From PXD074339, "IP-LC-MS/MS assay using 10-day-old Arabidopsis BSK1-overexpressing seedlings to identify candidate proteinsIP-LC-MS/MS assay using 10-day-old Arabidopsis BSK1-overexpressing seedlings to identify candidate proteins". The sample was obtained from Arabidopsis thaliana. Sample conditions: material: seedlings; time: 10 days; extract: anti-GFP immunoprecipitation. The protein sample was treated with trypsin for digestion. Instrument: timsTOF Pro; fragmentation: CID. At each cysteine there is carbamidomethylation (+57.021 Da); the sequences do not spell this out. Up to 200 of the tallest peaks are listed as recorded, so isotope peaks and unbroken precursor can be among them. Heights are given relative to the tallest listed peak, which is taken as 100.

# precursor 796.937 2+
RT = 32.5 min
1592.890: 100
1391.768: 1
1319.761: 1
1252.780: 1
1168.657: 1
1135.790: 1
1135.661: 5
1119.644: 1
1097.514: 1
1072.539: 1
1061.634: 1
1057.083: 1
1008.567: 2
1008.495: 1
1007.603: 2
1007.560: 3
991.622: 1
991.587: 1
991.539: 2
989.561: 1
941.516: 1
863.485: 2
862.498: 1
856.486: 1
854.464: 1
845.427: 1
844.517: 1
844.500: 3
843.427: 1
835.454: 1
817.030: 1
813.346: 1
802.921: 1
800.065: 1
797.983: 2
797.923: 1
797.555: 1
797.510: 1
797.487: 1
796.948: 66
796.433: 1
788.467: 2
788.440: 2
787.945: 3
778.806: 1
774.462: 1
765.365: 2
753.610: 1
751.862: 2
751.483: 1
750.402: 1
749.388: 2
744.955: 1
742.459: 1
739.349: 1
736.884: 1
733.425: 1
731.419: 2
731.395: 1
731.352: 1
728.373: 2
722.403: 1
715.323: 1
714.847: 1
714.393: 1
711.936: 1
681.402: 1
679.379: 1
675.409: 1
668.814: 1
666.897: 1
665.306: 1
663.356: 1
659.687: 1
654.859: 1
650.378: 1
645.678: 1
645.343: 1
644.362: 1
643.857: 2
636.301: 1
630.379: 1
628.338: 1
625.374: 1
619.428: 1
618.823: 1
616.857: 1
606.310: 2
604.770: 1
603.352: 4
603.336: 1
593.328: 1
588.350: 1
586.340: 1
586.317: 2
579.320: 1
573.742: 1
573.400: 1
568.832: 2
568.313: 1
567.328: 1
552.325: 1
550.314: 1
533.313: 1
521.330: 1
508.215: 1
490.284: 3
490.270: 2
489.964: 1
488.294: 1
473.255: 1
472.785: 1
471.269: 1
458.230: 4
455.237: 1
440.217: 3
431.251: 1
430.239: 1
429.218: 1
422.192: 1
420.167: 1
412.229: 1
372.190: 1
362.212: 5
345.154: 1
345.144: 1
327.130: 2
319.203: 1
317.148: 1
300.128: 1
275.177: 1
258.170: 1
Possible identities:
  GGETIKYLQLQSGAK, almost certain, 99%
Elemental formula: C70H117N19O23
Calculated mass: 1591.8570 Da
Explained intensity: 70%
Bond coverage: 10 of 14
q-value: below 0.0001
Measured neutral mass: 1591.859 Da
Ions assigned: {"275.177": "y3", "317.148": "a4", "327.130": "b4-H2O", "345.144": "b4", "362.212": "y4", "440.217": "b5-H2O", "458.230": "b5", "490.270": "y5", "568.313": "b6-H2O", "586.317": "b6", "603.352": "y6", "666.897": "y12-NH3++", "675.409": "y12++", "714.393": "y7-NH3", "731.419": "y7", "749.388": "b7", "787.945": "precursor-H2O++", "788.440": "precursor-H2O++ isotope", "796.948": "precursor++", "844.500": "y8", "989.561": "y9-H2O", "1007.560": "y9", "1008.567": "y9 isotope", "1135.661": "y10", "1592.890": "precursor"}